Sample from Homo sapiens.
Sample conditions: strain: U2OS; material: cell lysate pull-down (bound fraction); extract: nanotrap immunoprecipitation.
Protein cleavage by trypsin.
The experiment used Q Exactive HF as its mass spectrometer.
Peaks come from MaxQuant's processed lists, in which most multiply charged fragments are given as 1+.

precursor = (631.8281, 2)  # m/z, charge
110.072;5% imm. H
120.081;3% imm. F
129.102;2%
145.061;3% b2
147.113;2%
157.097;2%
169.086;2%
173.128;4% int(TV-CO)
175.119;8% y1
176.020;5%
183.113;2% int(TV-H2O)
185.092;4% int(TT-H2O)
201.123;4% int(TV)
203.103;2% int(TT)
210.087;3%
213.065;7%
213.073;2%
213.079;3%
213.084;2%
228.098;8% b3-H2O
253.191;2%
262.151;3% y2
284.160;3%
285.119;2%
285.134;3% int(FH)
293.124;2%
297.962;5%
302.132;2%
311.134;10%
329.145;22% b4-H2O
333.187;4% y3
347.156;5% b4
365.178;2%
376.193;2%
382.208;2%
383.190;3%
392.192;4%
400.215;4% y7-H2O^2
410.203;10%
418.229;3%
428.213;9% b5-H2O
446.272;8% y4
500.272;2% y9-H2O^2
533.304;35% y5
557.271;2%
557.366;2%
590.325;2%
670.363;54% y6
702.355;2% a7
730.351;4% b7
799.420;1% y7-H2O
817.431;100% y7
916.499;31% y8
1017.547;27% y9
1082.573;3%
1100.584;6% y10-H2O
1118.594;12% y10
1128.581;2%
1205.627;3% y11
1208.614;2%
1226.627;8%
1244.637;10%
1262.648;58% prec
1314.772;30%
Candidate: GSTTVFHSLASR
Confidence in the match: firm, 99%
Modified residues: none; Precursor mass error: +0.1 ppm